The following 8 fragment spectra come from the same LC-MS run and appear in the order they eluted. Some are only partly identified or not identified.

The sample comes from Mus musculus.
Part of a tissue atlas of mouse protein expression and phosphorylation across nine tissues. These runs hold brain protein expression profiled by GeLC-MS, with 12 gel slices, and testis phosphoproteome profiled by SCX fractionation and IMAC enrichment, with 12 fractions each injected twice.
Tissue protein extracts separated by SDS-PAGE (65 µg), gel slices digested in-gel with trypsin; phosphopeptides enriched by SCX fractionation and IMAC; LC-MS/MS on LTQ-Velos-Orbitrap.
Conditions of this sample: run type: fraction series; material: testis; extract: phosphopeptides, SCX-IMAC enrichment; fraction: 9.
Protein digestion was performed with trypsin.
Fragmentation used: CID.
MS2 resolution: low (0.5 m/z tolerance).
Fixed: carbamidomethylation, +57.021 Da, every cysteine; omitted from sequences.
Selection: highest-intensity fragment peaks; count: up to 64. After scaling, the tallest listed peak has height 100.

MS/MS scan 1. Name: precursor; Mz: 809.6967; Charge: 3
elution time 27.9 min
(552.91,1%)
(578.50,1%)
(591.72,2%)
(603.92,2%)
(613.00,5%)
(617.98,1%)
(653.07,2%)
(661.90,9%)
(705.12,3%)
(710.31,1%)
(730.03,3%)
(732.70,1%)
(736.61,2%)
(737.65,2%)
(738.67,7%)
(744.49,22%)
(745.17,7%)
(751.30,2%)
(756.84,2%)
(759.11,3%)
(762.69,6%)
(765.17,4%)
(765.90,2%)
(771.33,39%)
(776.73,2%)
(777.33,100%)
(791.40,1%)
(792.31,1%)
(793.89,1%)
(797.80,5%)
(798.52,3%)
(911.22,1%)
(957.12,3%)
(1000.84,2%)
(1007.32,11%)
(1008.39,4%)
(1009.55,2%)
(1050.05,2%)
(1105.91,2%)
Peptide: SIQS[+79.9663]VKTSRDAS[+79.9663]PSSSSAVASSK - long shot, 20%; else SIQSVKTS[+79.9663]RDAS[+79.9663]PSSSSAVASSK - long shot, 15%; else SIQSVKT[+79.9663]SRDAS[+79.9663]PSSSSAVASSK - long shot, 5%; else S[+79.9663]IQSVKTSRDAS[+79.9663]PSSSSAVASSK - long shot, 5%
Ion assignments for the leading candidate:
(552.91,1%) "unknown"
(578.50,1%) "unknown"
(591.72,2%) "unknown"
(603.92,2%) "unknown"
(613.00,5%) "unknown"
(617.98,1%) "unknown"
(653.07,2%) "unknown"
(661.90,9%) "b12-H3PO4 2+"
(705.12,3%) "unknown"
(710.31,1%) "unknown"
(730.03,3%) "unknown"
(732.70,1%) "unknown"
(736.61,2%) "unknown"
(737.65,2%) "unknown"
(738.67,7%) "unknown"
(744.49,22%) "unknown"
(745.17,7%) "unknown"
(751.30,2%) "unknown"
(756.84,2%) "unknown"
(759.11,3%) "unknown"
(762.69,6%) "unknown"
(765.17,4%) "unknown"
(765.90,2%) "unknown"
(771.33,39%) "unknown"
(776.73,2%) "unknown"
(777.33,100%) "precursor-H3PO4 3+"
(791.40,1%) "unknown"
(792.31,1%) "unknown"
(793.89,1%) "unknown"
(797.80,5%) "unknown"
(798.52,3%) "unknown"
(911.22,1%) "unknown"
(957.12,3%) "unknown"
(1000.84,2%) "unknown"
(1007.32,11%) "y11"
(1008.39,4%) "y11 13C"
(1009.55,2%) "unknown"
(1050.05,2%) "unknown"
(1105.91,2%) "unknown"

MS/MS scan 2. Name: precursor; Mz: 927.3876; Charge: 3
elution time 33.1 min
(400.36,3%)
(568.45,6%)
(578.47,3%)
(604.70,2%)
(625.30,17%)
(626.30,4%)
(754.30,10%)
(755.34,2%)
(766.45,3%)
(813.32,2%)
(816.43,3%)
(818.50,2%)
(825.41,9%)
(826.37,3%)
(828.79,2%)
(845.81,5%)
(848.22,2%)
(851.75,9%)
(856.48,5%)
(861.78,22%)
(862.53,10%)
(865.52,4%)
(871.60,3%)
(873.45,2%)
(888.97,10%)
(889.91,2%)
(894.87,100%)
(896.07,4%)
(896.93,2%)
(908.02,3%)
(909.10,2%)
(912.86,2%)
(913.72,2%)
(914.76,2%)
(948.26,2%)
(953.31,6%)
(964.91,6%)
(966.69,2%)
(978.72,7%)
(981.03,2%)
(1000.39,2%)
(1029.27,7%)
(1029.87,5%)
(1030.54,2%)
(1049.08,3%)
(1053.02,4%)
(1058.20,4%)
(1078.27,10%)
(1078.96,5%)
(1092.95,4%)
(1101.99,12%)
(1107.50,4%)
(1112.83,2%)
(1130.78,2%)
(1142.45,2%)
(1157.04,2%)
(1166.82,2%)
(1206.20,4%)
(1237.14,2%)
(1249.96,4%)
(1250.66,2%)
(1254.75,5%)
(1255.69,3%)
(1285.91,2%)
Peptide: LPAPAKPEQDS[+79.9663]DS[+79.9663]DSEGAAEGPAGAPR - likely, 65%; else LPAPAKPEQDS[+79.9663]DSDS[+79.9663]EGAAEGPAGAPR - long shot, 15%; else LPAPAKPEQDSDS[+79.9663]DS[+79.9663]EGAAEGPAGAPR - long shot, 15%
Ion assignments for the leading candidate:
(400.36,3%) "unknown"
(568.45,6%) "unknown"
(578.47,3%) "b6"
(604.70,2%) "unknown"
(625.30,17%) "y7"
(626.30,4%) "y7 13C"
(754.30,10%) "y8"
(755.34,2%) "y8 13C"
(766.45,3%) "unknown"
(813.32,2%) "unknown"
(816.43,3%) "unknown"
(818.50,2%) "unknown"
(825.41,9%) "y9"
(826.37,3%) "y9 13C"
(828.79,2%) "unknown"
(845.81,5%) "unknown"
(848.22,2%) "unknown"
(851.75,9%) "y25-NH3 3+ or y25-H2O 3+"
(856.48,5%) "unknown"
(861.78,22%) "unknown"
(862.53,10%) "unknown"
(865.52,4%) "b16-H3PO4 2+"
(871.60,3%) "unknown"
(873.45,2%) "unknown"
(888.97,10%) "unknown"
(889.91,2%) "unknown"
(894.87,100%) "precursor-H3PO4 3+"
(896.07,4%) "unknown"
(896.93,2%) "unknown"
(908.02,3%) "unknown"
(909.10,2%) "unknown"
(912.86,2%) "unknown"
(913.72,2%) "unknown"
(914.76,2%) "unknown"
(948.26,2%) "unknown"
(953.31,6%) "unknown"
(964.91,6%) "b19-H3PO4 2+"
(966.69,2%) "unknown"
(978.72,7%) "unknown"
(981.03,2%) "unknown"
(1000.39,2%) "unknown"
(1029.27,7%) "unknown"
(1029.87,5%) "b20-H3PO4 2+"
(1030.54,2%) "unknown"
(1049.08,3%) "unknown"
(1053.02,4%) "y21-H3PO4 2+"
(1058.20,4%) "unknown"
(1078.27,10%) "b20 2+"
(1078.96,5%) "unknown"
(1092.95,4%) "unknown"
(1101.99,12%) "y21 2+"
(1107.50,4%) "unknown"
(1112.83,2%) "unknown"
(1130.78,2%) "unknown"
(1142.45,2%) "b23-H3PO4 2+"
(1157.04,2%) "unknown"
(1166.82,2%) "unknown"
(1206.20,4%) "b25-H3PO4 2+"
(1237.14,2%) "unknown"
(1249.96,4%) "y24 2+"
(1250.66,2%) "unknown"
(1254.75,5%) "unknown"
(1255.69,3%) "unknown"
(1285.91,2%) "unknown"

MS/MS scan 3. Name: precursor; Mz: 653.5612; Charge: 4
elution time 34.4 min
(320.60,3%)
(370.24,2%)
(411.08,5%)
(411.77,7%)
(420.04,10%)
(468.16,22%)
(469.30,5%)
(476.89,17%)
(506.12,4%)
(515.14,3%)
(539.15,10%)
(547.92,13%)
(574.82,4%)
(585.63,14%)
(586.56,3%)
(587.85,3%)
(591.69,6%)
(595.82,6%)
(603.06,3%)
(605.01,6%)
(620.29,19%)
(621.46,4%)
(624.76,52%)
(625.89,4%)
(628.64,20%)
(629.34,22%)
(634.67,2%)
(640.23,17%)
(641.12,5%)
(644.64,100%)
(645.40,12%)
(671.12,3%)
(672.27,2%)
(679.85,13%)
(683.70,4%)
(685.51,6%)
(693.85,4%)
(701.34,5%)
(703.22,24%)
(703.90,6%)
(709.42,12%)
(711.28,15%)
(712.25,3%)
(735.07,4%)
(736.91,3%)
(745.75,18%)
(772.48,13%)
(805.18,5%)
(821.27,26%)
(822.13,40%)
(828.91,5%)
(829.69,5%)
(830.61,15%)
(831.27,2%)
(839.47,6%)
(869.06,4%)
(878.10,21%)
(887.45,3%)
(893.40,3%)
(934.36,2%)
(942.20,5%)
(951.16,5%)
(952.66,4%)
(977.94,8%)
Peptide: ELEKPMQSKPQS[+79.9663]PVIQATAGS[+79.9663]PK - likely, 75%; else ELEKPMQS[+79.9663]KPQSPVIQATAGS[+79.9663]PK - long shot, 25%
Ion assignments for the leading candidate:
(320.60,3%) "unknown"
(370.24,2%) "y4-H3PO4"
(411.08,5%) "y3"
(411.77,7%) "unknown"
(420.04,10%) "unknown"
(468.16,22%) "y4"
(469.30,5%) "y4 13C"
(476.89,17%) "y9 2+"
(506.12,4%) "unknown"
(515.14,3%) "unknown"
(539.15,10%) "y5"
(547.92,13%) "unknown"
(574.82,4%) "y11 2+"
(585.63,14%) "unknown"
(586.56,3%) "unknown"
(587.85,3%) "unknown"
(591.69,6%) "unknown"
(595.82,6%) "unknown"
(603.06,3%) "unknown"
(605.01,6%) "unknown"
(620.29,19%) "unknown"
(621.46,4%) "unknown"
(624.76,52%) "unknown"
(625.89,4%) "unknown"
(628.64,20%) "unknown"
(629.34,22%) "precursor-H3PO4 4+"
(634.67,2%) "unknown"
(640.23,17%) "y6"
(641.12,5%) "y6 13C"
(644.64,100%) "unknown"
(645.40,12%) "unknown"
(671.12,3%) "unknown"
(672.27,2%) "unknown"
(679.85,13%) "unknown"
(683.70,4%) "unknown"
(685.51,6%) "unknown"
(693.85,4%) "unknown"
(701.34,5%) "unknown"
(703.22,24%) "unknown"
(703.90,6%) "unknown"
(709.42,12%) "unknown"
(711.28,15%) "y7"
(712.25,3%) "y7 13C"
(735.07,4%) "unknown"
(736.91,3%) "unknown"
(745.75,18%) "unknown"
(772.48,13%) "unknown"
(805.18,5%) "unknown"
(821.27,26%) "y8-H2O or b14-H2O 2+"
(822.13,40%) "unknown"
(828.91,5%) "unknown"
(829.69,5%) "unknown"
(830.61,15%) "b14 2+"
(831.27,2%) "unknown"
(839.47,6%) "unknown"
(869.06,4%) "unknown"
(878.10,21%) "b15-H2O 2+ or y16 2+"
(887.45,3%) "unknown"
(893.40,3%) "unknown"
(934.36,2%) "unknown"
(942.20,5%) "unknown"
(951.16,5%) "unknown"
(952.66,4%) "unknown"
(977.94,8%) "unknown"

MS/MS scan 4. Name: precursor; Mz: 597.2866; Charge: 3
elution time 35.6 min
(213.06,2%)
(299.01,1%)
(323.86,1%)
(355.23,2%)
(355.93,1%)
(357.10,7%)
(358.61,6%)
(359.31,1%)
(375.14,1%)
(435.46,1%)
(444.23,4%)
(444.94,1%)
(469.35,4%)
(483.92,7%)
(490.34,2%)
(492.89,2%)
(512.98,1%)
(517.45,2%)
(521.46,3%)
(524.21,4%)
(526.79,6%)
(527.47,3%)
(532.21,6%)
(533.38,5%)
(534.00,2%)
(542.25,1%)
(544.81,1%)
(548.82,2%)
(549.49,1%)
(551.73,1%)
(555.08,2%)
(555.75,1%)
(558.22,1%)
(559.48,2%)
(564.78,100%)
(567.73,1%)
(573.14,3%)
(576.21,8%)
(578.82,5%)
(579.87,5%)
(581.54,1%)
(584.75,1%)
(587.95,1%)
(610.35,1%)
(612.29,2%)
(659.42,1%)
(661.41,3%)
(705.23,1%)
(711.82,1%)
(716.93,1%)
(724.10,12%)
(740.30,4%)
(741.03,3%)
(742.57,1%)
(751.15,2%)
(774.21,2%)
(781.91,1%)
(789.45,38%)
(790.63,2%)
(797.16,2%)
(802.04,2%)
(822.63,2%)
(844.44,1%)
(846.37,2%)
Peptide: VLMKS[+79.9663]PS[+79.9663]PALHPPQK - near certain, 99%
Ion assignments:
(213.06,2%) "b2"
(299.01,1%) "unknown"
(323.86,1%) "unknown"
(355.23,2%) "unknown"
(355.93,1%) "unknown"
(357.10,7%) "unknown"
(358.61,6%) "unknown"
(359.31,1%) "unknown"
(375.14,1%) "unknown"
(435.46,1%) "unknown"
(444.23,4%) "unknown"
(444.94,1%) "unknown"
(469.35,4%) "y4"
(483.92,7%) "unknown"
(490.34,2%) "unknown"
(492.89,2%) "unknown"
(512.98,1%) "unknown"
(517.45,2%) "unknown"
(521.46,3%) "unknown"
(524.21,4%) "unknown"
(526.79,6%) "unknown"
(527.47,3%) "unknown"
(532.21,6%) "unknown"
(533.38,5%) "unknown"
(534.00,2%) "unknown"
(542.25,1%) "unknown"
(544.81,1%) "unknown"
(548.82,2%) "unknown"
(549.49,1%) "unknown"
(551.73,1%) "unknown"
(555.08,2%) "unknown"
(555.75,1%) "unknown"
(558.22,1%) "unknown"
(559.48,2%) "unknown"
(564.78,100%) "precursor-H3PO4 3+"
(567.73,1%) "unknown"
(573.14,3%) "unknown"
(576.21,8%) "y10 2+"
(578.82,5%) "unknown"
(579.87,5%) "unknown"
(581.54,1%) "unknown"
(584.75,1%) "unknown"
(587.95,1%) "unknown"
(610.35,1%) "unknown"
(612.29,2%) "b11-H3PO4 2+"
(659.42,1%) "unknown"
(661.41,3%) "unknown"
(705.23,1%) "unknown"
(711.82,1%) "unknown"
(716.93,1%) "unknown"
(724.10,12%) "y12 2+"
(740.30,4%) "y13-H3PO4 2+"
(741.03,3%) "unknown"
(742.57,1%) "unknown"
(751.15,2%) "unknown"
(774.21,2%) "unknown"
(781.91,1%) "unknown"
(789.45,38%) "y13 2+"
(790.63,2%) "unknown"
(797.16,2%) "y14-H3PO4 2+"
(802.04,2%) "unknown"
(822.63,2%) "unknown"
(844.44,1%) "unknown"
(846.37,2%) "unknown"

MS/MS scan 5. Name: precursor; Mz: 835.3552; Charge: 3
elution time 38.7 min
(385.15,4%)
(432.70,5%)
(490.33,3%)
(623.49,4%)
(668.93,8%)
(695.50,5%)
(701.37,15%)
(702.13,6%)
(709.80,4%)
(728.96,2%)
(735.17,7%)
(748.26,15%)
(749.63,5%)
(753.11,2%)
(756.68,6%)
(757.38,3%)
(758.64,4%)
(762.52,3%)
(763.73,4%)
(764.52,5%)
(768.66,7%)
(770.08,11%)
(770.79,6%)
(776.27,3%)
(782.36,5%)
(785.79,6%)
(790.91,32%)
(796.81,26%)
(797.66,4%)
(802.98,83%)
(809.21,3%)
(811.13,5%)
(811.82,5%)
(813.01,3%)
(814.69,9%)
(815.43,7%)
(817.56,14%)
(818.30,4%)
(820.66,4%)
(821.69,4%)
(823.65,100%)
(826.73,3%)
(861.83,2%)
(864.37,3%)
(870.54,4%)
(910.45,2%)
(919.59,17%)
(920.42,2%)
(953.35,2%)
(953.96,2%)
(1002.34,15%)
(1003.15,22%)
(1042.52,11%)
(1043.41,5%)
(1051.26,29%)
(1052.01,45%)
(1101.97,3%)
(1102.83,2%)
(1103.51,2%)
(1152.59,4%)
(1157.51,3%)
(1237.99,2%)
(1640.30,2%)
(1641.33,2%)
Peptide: LSTTPS[+79.9663]PTNS[+79.9663]LHEDGVDDFRR - likely, 75%; else LSTTPS[+79.9663]PT[+79.9663]NSLHEDGVDDFRR - long shot, 15%
Ion assignments for the leading candidate:
(385.15,4%) "b4-H2O"
(432.70,5%) "y7 2+"
(490.33,3%) "unknown"
(623.49,4%) "y10 2+"
(668.93,8%) "y16 3+ or y17-H3PO4 3+"
(695.50,5%) "unknown"
(701.37,15%) "y17 3+"
(702.13,6%) "unknown"
(709.80,4%) "unknown"
(728.96,2%) "unknown"
(735.17,7%) "unknown"
(748.26,15%) "unknown"
(749.63,5%) "unknown"
(753.11,2%) "unknown"
(756.68,6%) "unknown"
(757.38,3%) "unknown"
(758.64,4%) "unknown"
(762.52,3%) "unknown"
(763.73,4%) "unknown"
(764.52,5%) "b7"
(768.66,7%) "unknown"
(770.08,11%) "unknown"
(770.79,6%) "unknown"
(776.27,3%) "unknown"
(782.36,5%) "unknown"
(785.79,6%) "unknown"
(790.91,32%) "unknown"
(796.81,26%) "unknown"
(797.66,4%) "unknown"
(802.98,83%) "precursor-H3PO4 3+"
(809.21,3%) "unknown"
(811.13,5%) "unknown"
(811.82,5%) "unknown"
(813.01,3%) "unknown"
(814.69,9%) "unknown"
(815.43,7%) "unknown"
(817.56,14%) "unknown"
(818.30,4%) "unknown"
(820.66,4%) "unknown"
(821.69,4%) "unknown"
(823.65,100%) "unknown"
(826.73,3%) "unknown"
(861.83,2%) "unknown"
(864.37,3%) "y7"
(870.54,4%) "y15-H3PO4 2+"
(910.45,2%) "unknown"
(919.59,17%) "y15 2+"
(920.42,2%) "unknown"
(953.35,2%) "unknown"
(953.96,2%) "y16-H3PO4 2+"
(1002.34,15%) "y17-H3PO4 2+"
(1003.15,22%) "y16 2+"
(1042.52,11%) "y17-H2O 2+"
(1043.41,5%) "unknown"
(1051.26,29%) "y17 2+"
(1052.01,45%) "unknown"
(1101.97,3%) "y18 2+"
(1102.83,2%) "unknown"
(1103.51,2%) "y19-H3PO4 2+"
(1152.59,4%) "y19 2+"
(1157.51,3%) "unknown"
(1237.99,2%) "unknown"
(1640.30,2%) "unknown"
(1641.33,2%) "unknown"

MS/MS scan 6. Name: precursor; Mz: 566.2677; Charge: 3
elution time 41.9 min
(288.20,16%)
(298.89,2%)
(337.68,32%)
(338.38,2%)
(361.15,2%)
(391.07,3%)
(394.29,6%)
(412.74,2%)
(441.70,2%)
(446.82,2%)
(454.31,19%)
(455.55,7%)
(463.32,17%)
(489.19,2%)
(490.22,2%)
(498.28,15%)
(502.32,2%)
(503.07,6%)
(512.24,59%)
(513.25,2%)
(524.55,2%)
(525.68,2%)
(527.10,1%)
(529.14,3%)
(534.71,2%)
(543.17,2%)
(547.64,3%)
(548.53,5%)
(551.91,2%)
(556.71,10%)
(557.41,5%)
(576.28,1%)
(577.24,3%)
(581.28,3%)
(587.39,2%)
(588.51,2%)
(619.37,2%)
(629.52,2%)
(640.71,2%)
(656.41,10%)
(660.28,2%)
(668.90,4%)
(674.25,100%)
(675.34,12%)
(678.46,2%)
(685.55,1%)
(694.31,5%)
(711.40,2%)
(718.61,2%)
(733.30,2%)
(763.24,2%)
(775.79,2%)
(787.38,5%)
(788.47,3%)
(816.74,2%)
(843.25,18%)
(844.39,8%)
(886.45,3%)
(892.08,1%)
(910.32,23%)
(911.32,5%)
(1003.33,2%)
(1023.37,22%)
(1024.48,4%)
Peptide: RSS[+79.9663]GLISELPSEEGR - likely, 65%; else RS[+79.9663]SGLISELPSEEGR - long shot, 35%
Ion assignments for the leading candidate:
(288.20,16%) "unknown"
(298.89,2%) "b6-H3PO4 2+"
(337.68,32%) "y6 2+"
(338.38,2%) "unknown"
(361.15,2%) "y3"
(391.07,3%) "b7 2+"
(394.29,6%) "y7 2+"
(412.74,2%) "unknown"
(441.70,2%) "unknown"
(446.82,2%) "unknown"
(454.31,19%) "unknown"
(455.55,7%) "unknown"
(463.32,17%) "b9-H3PO4 2+"
(489.19,2%) "unknown"
(490.22,2%) "unknown"
(498.28,15%) "unknown"
(502.32,2%) "y9 2+"
(503.07,6%) "unknown"
(512.24,59%) "b9 2+"
(513.25,2%) "unknown"
(524.55,2%) "unknown"
(525.68,2%) "unknown"
(527.10,1%) "unknown"
(529.14,3%) "unknown"
(534.71,2%) "unknown"
(543.17,2%) "unknown"
(547.64,3%) "unknown"
(548.53,5%) "unknown"
(551.91,2%) "unknown"
(556.71,10%) "unknown"
(557.41,5%) "unknown"
(576.28,1%) "unknown"
(577.24,3%) "y5"
(581.28,3%) "b5"
(587.39,2%) "unknown"
(588.51,2%) "unknown"
(619.37,2%) "unknown"
(629.52,2%) "unknown"
(640.71,2%) "unknown"
(656.41,10%) "unknown"
(660.28,2%) "unknown"
(668.90,4%) "b12 2+"
(674.25,100%) "y6"
(675.34,12%) "y6 13C"
(678.46,2%) "unknown"
(685.55,1%) "unknown"
(694.31,5%) "b6"
(711.40,2%) "unknown"
(718.61,2%) "unknown"
(733.30,2%) "b13 2+"
(763.24,2%) "unknown"
(775.79,2%) "unknown"
(787.38,5%) "y7"
(788.47,3%) "y7 13C"
(816.74,2%) "unknown"
(843.25,18%) "unknown"
(844.39,8%) "unknown"
(886.45,3%) "unknown"
(892.08,1%) "unknown"
(910.32,23%) "b8"
(911.32,5%) "b8 13C"
(1003.33,2%) "unknown"
(1023.37,22%) "b9"
(1024.48,4%) "b9 13C"

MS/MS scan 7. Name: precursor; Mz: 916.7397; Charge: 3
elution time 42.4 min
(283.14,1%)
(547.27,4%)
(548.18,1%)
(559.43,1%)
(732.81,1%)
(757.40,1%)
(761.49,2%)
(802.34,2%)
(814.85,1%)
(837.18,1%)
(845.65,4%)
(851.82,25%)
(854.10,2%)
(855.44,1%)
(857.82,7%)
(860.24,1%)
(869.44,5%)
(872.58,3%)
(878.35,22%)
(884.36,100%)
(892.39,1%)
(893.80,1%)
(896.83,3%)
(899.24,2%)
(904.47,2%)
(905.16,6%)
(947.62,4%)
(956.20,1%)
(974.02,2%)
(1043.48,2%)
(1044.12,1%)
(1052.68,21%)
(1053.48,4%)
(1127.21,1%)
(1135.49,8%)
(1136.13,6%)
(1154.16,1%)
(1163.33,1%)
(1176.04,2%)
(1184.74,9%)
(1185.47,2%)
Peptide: GRS[+79.9663]PS[+79.9663]PLGVGSETFREEGGESTPVR - very likely, 90%
Ion assignments:
(283.14,1%) "unknown"
(547.27,4%) "b5-H3PO4"
(548.18,1%) "b5-H3PO4 13C"
(559.43,1%) "unknown"
(732.81,1%) "unknown"
(757.40,1%) "unknown"
(761.49,2%) "unknown"
(802.34,2%) "unknown"
(814.85,1%) "unknown"
(837.18,1%) "unknown"
(845.65,4%) "unknown"
(851.82,25%) "unknown"
(854.10,2%) "unknown"
(855.44,1%) "unknown"
(857.82,7%) "unknown"
(860.24,1%) "unknown"
(869.44,5%) "y16 2+"
(872.58,3%) "unknown"
(878.35,22%) "unknown"
(884.36,100%) "precursor-H3PO4 3+"
(892.39,1%) "unknown"
(893.80,1%) "unknown"
(896.83,3%) "unknown"
(899.24,2%) "unknown"
(904.47,2%) "unknown"
(905.16,6%) "unknown"
(947.62,4%) "y18 2+"
(956.20,1%) "unknown"
(974.02,2%) "unknown"
(1043.48,2%) "unknown"
(1044.12,1%) "unknown"
(1052.68,21%) "y20 2+"
(1053.48,4%) "unknown"
(1127.21,1%) "unknown"
(1135.49,8%) "y22-H3PO4 2+"
(1136.13,6%) "unknown"
(1154.16,1%) "unknown"
(1163.33,1%) "unknown"
(1176.04,2%) "unknown"
(1184.74,9%) "y22 2+"
(1185.47,2%) "unknown"

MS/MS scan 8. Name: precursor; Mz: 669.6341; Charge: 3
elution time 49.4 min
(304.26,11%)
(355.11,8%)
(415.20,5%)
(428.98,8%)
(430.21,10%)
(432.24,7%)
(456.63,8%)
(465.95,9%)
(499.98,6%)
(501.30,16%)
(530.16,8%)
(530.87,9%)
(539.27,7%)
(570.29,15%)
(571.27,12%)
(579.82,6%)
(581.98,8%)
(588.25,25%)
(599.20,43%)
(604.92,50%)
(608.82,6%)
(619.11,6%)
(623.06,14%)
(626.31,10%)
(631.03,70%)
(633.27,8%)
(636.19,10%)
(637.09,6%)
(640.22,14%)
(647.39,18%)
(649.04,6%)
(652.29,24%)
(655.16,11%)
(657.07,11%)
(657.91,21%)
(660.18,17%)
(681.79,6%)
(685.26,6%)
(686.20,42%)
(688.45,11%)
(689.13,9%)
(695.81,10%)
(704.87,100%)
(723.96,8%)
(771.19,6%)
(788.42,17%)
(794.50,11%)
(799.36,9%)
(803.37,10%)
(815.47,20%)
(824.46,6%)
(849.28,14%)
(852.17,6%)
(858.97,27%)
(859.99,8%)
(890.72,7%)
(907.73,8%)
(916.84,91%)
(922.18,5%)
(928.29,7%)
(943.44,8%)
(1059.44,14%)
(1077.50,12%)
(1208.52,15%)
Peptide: HPEGIVSEVEMLSS[+79.9663]QER - very likely, 95%
Ion assignments:
(304.26,11%) "y2"
(355.11,8%) "unknown"
(415.20,5%) "y3-NH3"
(428.98,8%) "unknown"
(430.21,10%) "unknown"
(432.24,7%) "y3"
(456.63,8%) "unknown"
(465.95,9%) "b9-H2O 2+ or y7 2+"
(499.98,6%) "unknown"
(501.30,16%) "y4-H3PO4"
(530.16,8%) "y8 2+"
(530.87,9%) "unknown"
(539.27,7%) "b10 2+"
(570.29,15%) "unknown"
(571.27,12%) "unknown"
(579.82,6%) "y9 2+"
(581.98,8%) "unknown"
(588.25,25%) "y5-H3PO4"
(599.20,43%) "y4"
(604.92,50%) "b11 2+"
(608.82,6%) "unknown"
(619.11,6%) "unknown"
(623.06,14%) "unknown"
(626.31,10%) "unknown"
(631.03,70%) "unknown"
(633.27,8%) "b6"
(636.19,10%) "unknown"
(637.09,6%) "unknown"
(640.22,14%) "unknown"
(647.39,18%) "unknown"
(649.04,6%) "unknown"
(652.29,24%) "b12-H2O 2+"
(655.16,11%) "unknown"
(657.07,11%) "unknown"
(657.91,21%) "unknown"
(660.18,17%) "unknown"
(681.79,6%) "unknown"
(685.26,6%) "unknown"
(686.20,42%) "y5"
(688.45,11%) "unknown"
(689.13,9%) "unknown"
(695.81,10%) "b13-H2O 2+"
(704.87,100%) "b13 2+"
(723.96,8%) "unknown"
(771.19,6%) "unknown"
(788.42,17%) "b14 2+"
(794.50,11%) "unknown"
(799.36,9%) "y6"
(803.37,10%) "b15-H3PO4 2+"
(815.47,20%) "unknown"
(824.46,6%) "unknown"
(849.28,14%) "b8"
(852.17,6%) "unknown"
(858.97,27%) "unknown"
(859.99,8%) "unknown"
(890.72,7%) "unknown"
(907.73,8%) "unknown"
(916.84,91%) "b16 2+"
(922.18,5%) "unknown"
(928.29,7%) "unknown"
(943.44,8%) "unknown"
(1059.44,14%) "y8 or b10-H2O"
(1077.50,12%) "b10"
(1208.52,15%) "b11"